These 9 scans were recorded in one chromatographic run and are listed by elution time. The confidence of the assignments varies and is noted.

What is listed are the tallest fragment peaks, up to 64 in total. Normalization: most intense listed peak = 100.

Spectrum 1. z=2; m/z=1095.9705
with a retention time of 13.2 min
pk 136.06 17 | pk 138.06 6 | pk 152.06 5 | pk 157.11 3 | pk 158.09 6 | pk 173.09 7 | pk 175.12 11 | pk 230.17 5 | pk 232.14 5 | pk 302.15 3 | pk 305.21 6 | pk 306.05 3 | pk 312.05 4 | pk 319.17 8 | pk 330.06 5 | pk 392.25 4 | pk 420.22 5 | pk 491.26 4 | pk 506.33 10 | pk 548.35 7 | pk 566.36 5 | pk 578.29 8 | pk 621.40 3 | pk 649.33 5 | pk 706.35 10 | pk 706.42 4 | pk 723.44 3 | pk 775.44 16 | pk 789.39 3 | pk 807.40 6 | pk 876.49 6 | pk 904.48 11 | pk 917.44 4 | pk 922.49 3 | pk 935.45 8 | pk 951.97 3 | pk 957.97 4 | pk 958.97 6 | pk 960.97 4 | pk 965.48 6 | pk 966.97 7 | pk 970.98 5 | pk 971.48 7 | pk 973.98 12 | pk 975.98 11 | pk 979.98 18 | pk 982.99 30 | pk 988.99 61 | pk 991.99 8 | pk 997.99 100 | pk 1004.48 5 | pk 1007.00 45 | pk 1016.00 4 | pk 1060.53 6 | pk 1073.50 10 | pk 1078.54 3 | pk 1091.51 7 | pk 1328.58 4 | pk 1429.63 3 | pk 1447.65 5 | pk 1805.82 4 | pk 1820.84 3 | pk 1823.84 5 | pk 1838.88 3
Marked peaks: 157.11: y1-H2O+; 158.09: y1-NH3+; 175.12: y1+; 232.14: y2+; 302.15: y3-NH3+; 305.21: whole tag; 319.17: y3+; 392.25: b1+; 420.22: y4+; 491.26: y5+; 548.35: b2+; 578.29: y6+; 621.40: a3+; 649.33: y7+; 706.35: y8+; 706.42: b4+; 775.44: b5-H3PO4+; 789.39: y9-H2O+; 807.40: y9+; 904.48: b6-H3PO4+; 917.44: y10-H2O+; 935.45: y10+; 1004.48: y11-H3PO4+; 1091.51: y12-H3PO4+
Top hit: (tmtpro)-SRTGS(ph)ESS(ph)QTGASATSGR, low; (tmtpro)-SRTGS(ph)ESSQT(ph)GASATSGR, very low; (tmtpro)-SRTGSES(ph)S(ph)QTGASATSGR, very low
The peaks do not settle the modification site.

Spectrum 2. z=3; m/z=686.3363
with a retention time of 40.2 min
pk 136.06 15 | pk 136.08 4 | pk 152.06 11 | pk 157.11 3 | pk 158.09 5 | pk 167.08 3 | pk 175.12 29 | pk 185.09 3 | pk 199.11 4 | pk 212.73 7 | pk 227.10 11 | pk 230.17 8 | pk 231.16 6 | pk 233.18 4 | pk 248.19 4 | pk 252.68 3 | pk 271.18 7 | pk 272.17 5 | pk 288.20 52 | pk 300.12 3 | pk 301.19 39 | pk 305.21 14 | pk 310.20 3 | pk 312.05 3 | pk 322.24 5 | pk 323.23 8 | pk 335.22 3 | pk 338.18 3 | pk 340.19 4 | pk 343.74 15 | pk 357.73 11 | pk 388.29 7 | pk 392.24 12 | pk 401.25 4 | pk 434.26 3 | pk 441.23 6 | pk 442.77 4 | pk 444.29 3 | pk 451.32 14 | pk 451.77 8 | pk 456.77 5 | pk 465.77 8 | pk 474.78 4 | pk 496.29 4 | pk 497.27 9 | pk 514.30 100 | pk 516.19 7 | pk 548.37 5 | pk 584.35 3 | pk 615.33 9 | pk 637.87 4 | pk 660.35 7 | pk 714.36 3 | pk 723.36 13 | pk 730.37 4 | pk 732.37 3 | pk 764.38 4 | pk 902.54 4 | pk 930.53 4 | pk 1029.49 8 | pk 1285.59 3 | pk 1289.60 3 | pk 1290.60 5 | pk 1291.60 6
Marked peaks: 157.11: y1-H2O+; 158.09: y1-NH3+; 167.08: int. PS-H2O; 175.12: y1+; 185.09: int. PS; 199.11: int. EP-CO; 227.10: int. EP; 231.16: b1++; 271.18: y2-NH3+; 288.20: y2+; 300.12: int. PSD; 301.19: b3-H3PO4++; 305.21: whole tag; 340.19: int. PEL; 357.73: b4-H3PO4++; 401.25: b5-H3PO4++; 441.23: b5-H2O++; 465.77: b6-H3PO4++; 496.29: y4-H2O+; 497.27: y4-NH3+; 514.30: y4+; 516.19: int. PSDTD; 615.33: b9-H3PO4++; 723.36: b11-H3PO4++; 730.37: y6+; 930.53: b6-H3PO4+; 1029.49: y9+
Top hit: (tmtpro)-RAS(ph)ISEPSDTDPELR, fairly high

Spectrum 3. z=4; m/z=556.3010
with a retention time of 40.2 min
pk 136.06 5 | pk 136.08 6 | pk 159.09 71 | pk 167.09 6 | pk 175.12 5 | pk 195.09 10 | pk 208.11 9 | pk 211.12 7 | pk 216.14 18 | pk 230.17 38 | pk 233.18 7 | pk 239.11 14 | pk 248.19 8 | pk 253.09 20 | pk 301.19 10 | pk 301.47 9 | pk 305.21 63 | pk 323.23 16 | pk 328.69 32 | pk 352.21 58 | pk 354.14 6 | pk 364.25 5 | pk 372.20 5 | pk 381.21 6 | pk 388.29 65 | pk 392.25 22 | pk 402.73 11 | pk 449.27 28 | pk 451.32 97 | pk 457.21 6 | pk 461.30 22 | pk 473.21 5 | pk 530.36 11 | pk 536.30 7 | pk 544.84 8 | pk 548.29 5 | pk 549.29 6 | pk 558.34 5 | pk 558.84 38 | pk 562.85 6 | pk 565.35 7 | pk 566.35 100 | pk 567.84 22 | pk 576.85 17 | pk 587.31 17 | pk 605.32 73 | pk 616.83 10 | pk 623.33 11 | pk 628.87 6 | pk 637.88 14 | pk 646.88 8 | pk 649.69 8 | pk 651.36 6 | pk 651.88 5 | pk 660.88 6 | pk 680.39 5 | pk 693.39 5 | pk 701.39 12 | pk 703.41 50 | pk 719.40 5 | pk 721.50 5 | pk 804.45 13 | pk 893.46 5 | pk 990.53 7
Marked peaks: 159.09: immonium W; 211.12: int. TH-CO; 239.11: int. TH; 253.09: int. HD; 305.21: whole tag; 352.21: y3++; 354.14: int. THD; 364.25: a1+; 392.25: b1+; 402.73: y4++; 449.27: b2+; 451.32: y1+; 530.36: int. PK(tmtpro); 536.30: b3+; 566.35: y2+; 567.84: b6-H3PO4++; 605.32: b4-H3PO4+; 616.83: b6++; 660.88: b7-H3PO4++; 703.41: y3+; 804.45: y4+; 990.53: y5+
Top hit: (tmtpro)-SGSS(ph)PK(tmtpro)WTHDK(tmtpro), high

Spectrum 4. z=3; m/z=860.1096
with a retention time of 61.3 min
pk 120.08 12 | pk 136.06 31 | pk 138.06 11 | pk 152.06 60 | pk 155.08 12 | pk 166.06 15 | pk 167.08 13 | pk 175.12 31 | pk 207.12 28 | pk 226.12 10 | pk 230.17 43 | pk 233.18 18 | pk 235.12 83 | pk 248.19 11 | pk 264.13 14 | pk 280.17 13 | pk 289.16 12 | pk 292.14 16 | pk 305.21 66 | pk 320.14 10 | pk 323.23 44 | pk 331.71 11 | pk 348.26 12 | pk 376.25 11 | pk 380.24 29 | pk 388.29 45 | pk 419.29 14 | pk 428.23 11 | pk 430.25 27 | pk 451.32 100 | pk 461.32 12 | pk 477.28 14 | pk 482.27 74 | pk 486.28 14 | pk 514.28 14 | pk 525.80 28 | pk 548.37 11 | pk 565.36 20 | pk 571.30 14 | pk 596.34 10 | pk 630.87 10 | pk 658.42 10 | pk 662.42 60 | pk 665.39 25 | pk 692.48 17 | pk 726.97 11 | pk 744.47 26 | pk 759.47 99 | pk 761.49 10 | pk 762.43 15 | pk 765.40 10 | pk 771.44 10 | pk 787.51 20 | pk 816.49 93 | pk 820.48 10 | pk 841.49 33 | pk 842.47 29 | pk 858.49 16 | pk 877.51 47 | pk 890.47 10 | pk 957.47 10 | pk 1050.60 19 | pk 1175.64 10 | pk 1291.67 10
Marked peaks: 292.14: int. PHG; 305.21: whole tag; 331.71: y3++; 380.24: y4++; 430.25: b5-H3PO4++; 451.32: y1+; 461.32: b1+; 477.28: y6++; 525.80: y7++; 565.36: y2+; 630.87: y9++; 658.42: b3-NH3+; 662.42: y3+; 665.39: y10-H3PO4++; 744.47: b4-H3PO4+; 759.47: y4+; 762.43: y12-H3PO4++; 816.49: y5+; 957.47: b5+; 1050.60: y7+
Top hit: (tmtpro)-RTLS(ph)DPPS(ph)PLPHGPPNK(tmtpro), fairly high

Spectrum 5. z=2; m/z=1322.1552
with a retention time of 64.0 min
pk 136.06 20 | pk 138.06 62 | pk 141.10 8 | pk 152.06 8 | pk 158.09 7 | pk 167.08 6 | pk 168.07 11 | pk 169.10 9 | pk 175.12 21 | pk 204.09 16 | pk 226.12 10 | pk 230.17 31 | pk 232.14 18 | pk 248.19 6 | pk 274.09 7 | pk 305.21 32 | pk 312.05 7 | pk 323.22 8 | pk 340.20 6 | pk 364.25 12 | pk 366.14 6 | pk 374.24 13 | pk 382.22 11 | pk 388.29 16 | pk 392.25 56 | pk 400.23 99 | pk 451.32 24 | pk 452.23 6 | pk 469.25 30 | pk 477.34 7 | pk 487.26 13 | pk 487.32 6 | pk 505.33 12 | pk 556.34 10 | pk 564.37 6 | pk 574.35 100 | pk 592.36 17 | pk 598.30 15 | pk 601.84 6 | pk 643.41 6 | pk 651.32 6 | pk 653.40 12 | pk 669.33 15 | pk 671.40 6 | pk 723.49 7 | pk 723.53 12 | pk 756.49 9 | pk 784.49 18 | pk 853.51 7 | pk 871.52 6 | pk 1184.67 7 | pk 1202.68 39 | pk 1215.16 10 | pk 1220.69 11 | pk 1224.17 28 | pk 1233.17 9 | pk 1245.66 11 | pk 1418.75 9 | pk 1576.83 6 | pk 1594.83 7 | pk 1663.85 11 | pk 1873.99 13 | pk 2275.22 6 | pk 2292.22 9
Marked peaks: 141.10: int. PA-CO; 158.09: y1-NH3+; 169.10: int. PA; 175.12: y1+; 226.12: int. PAG; 232.14: y2+; 305.21: whole tag; 364.25: a1+; 382.22: y4-H2O+; 392.25: b1+; 400.23: y4+; 469.25: y5-H3PO4+; 477.34: a2+; 487.32: b2-H2O+; 505.33: b2+; 574.35: b3-H3PO4+; 598.30: y6-H3PO4+; 601.84: y9-H3PO4++; 669.33: y7-H3PO4+; 671.40: b4-H3PO4+; 784.49: b5-H3PO4+; 871.52: b6-H3PO4+; 1202.68: y9-H3PO4+; 1245.66: b10-H3PO4+; 1418.75: y11-H3PO4+; 1576.83: y13-H3PO4+; 1663.85: y14-H3PO4+; 1873.99: y16-H3PO4+
Top hit: (tmtpro)-SLS(ph)PLSGTTDTK(tmtpro)AES(ph)PAGR, high

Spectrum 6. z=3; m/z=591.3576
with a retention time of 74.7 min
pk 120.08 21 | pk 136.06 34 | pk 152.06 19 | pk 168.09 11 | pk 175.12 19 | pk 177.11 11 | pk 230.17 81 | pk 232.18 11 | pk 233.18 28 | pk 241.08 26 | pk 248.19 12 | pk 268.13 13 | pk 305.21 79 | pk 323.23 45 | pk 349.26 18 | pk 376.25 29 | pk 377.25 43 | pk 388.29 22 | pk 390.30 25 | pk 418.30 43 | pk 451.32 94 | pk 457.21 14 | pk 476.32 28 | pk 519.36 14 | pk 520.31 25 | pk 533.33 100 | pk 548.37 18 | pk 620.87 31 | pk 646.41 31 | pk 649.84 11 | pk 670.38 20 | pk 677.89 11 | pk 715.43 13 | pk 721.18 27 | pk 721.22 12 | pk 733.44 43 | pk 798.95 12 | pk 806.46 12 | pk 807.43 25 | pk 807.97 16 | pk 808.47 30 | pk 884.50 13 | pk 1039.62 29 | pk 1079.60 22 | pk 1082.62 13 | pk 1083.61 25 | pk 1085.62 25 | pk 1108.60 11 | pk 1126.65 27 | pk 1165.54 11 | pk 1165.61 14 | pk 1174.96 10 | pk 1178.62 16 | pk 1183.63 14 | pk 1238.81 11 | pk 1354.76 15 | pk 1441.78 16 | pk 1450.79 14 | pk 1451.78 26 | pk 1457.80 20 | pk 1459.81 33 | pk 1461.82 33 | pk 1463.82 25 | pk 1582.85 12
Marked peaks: 120.08: immonium F; 305.21: whole tag; 390.30: a1+; 418.30: b1+; 451.32: y1+; 520.31: y6++; 533.33: b2+; 646.41: b3+; 677.89: y9++; 715.43: b4-H2O+; 733.44: b4+; 1039.62: y6+; 1126.65: y7+; 1354.76: y9+
Top hit: (tmtpro)-IDISPSTFRK(tmtpro), fairly high

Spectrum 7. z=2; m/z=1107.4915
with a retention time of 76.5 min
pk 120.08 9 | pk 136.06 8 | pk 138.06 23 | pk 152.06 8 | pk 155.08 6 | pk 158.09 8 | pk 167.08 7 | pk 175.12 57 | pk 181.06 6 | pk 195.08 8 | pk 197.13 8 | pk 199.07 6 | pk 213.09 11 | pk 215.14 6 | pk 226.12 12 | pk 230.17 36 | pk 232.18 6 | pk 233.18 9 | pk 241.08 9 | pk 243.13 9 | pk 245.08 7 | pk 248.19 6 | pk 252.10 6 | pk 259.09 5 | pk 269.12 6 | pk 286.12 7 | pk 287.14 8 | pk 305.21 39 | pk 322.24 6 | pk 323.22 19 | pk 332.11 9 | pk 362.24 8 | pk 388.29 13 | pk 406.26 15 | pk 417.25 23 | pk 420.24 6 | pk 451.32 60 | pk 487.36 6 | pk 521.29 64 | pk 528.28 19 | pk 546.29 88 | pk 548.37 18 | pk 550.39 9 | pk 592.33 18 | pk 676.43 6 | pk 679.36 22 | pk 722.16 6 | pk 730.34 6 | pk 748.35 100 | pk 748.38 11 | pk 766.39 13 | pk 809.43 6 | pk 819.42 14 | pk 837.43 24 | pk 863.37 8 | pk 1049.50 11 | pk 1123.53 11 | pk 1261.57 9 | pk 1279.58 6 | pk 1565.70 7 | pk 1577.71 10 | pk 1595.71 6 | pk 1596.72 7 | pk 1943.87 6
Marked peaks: 120.08: immonium F; 158.09: y1-NH3+; 175.12: y1+; 215.14: int. EL-CO; 243.13: int. EL; 245.08: int. DE; 287.14: y2-NH3+; 305.21: whole tag; 332.11: int. SDE; 406.26: b1+; 417.25: y3+; 521.29: b2+; 528.28: y4-H2O+; 546.29: y4+; 592.33: b3+; 679.36: b4+; 730.34: y6-H2O+; 748.35: y6+; 748.38: b5-H2O+; 766.39: b5+; 809.43: a6+; 819.42: b6-H2O+; 837.43: b6+; 863.37: y7+; 1123.53: y9+; 1279.58: y11-H3PO4+; 1595.71: y15-H3PO4+; 1596.72: y15-H3PO4+ M+1
Top hit: (tmtpro)-TDASSASS(ph)FLDSDELER, low; (tmtpro)-TDASSAS(ph)SFLDSDELER, low
The peaks do not settle the modification site.

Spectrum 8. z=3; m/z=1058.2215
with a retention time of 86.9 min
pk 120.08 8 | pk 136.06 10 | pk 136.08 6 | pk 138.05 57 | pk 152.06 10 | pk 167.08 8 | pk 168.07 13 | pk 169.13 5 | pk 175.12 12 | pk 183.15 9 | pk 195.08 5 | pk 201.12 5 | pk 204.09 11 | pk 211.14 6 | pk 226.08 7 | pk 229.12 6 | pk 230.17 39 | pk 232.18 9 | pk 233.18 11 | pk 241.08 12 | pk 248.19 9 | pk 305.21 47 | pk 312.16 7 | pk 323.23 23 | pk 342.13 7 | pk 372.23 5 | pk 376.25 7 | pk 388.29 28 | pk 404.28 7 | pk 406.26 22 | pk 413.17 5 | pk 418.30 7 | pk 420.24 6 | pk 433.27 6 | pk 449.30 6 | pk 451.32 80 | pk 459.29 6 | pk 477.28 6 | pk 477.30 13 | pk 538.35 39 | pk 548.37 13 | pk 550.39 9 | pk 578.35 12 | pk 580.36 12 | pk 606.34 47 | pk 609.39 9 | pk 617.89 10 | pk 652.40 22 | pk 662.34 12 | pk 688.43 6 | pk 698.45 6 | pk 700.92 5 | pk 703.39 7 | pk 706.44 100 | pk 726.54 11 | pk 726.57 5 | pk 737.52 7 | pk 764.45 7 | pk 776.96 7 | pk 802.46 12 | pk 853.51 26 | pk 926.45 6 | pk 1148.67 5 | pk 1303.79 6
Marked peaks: 120.08: immonium F; 305.21: whole tag; 406.26: b1+; 449.30: a2+; 451.32: y1+; 459.29: b2-H2O+; 477.30: b2+; 538.35: y2+; 578.35: a3+; 606.34: b3+; 609.39: y3+; 617.89: b6++; 652.40: b7-H3PO4++; 688.43: y4-H2O+; 700.92: b8-H3PO4++; 703.39: b4+; 706.44: y4+; 802.46: b5+; 853.51: y5+; 1303.79: b7-H3PO4+
Top hit: (tmtpro)-TAEPVK(tmtpro)S(ph)PTS(ph)PTQNLFPASK(tmtpro), medium; (tmtpro)-TAEPVK(tmtpro)S(ph)PTSPT(ph)QNLFPASK(tmtpro), very low; (tmtpro)-TAEPVK(tmtpro)S(ph)PT(ph)SPTQNLFPASK(tmtpro), very low
The peaks do not settle the modification site.

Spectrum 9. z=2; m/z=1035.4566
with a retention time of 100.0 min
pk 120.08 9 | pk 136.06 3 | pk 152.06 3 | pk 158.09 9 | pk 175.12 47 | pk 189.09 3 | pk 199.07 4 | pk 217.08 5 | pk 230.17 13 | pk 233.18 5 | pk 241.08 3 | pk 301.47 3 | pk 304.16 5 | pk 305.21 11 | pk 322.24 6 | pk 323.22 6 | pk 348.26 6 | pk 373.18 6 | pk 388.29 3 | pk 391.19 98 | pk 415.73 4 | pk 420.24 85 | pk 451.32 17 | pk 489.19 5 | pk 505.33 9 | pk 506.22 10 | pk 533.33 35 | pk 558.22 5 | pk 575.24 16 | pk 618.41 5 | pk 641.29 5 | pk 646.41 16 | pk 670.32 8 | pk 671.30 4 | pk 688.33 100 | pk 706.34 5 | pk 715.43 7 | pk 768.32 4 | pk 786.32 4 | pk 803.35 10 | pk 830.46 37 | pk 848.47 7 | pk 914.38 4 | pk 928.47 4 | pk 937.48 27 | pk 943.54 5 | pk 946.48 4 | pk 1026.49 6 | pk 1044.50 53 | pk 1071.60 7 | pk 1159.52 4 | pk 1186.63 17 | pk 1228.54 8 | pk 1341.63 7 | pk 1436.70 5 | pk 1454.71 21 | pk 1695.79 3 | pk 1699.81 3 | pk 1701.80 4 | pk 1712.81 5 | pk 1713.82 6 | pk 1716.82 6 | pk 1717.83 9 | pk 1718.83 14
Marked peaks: 158.09: y1-NH3+; 175.12: y1+; 189.09: int. SE-CO; 199.07: int. SE-H2O; 217.08: int. SE; 304.16: y2+; 305.21: whole tag; 373.18: y3-H2O+; 391.19: y3+; 420.24: b1+; 489.19: y4-NH3+; 505.33: a2+; 506.22: y4+; 533.33: b2+; 575.24: y5-H3PO4+; 618.41: a3+; 646.41: b3+; 688.33: y6-H3PO4+; 715.43: b4-H3PO4+; 803.35: y7-H3PO4+; 830.46: b5-H3PO4+; 943.54: b6-H3PO4+; 1044.50: y9-H3PO4+; 1071.60: b7-H3PO4+; 1159.52: y10-H3PO4+; 1186.63: b8-H3PO4+
Top hit: (tmtpro)-DLLS(ph)DLQDIS(ph)DSER, high

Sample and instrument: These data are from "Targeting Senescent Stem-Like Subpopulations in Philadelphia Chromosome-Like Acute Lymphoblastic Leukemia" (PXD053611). Taxon: Mus musculus. The study looks for mechanisms of therapeutic escape in CRLF2-rearranged Ph-like acute lymphoblastic leukemia patient-derived xenografts treated in vivo with the JAK inhibitor ruxolitinib. Leukemia cells harvested at five treatment timepoints from two xenograft models were combined in one TMT16 phosphoproteomics pool. The pool was fractionated, and each run is one fraction. Sample conditions: run type: fraction series; material: leukemia cells from xenograft; health: CRLF2-rearranged Ph-like B-cell acute lymphoblastic leukemia; treatment: ruxolitinib in vivo; extract: TiO2 phosphopeptide enrichment; mixed channels: ruxolitinib 0, 3, 7, 28, 56 days in two xenograft models; fraction: 7. Proteins were proteolysed with trypsin. The spectra come from Q Exactive HF, and fragmentation was by HCD.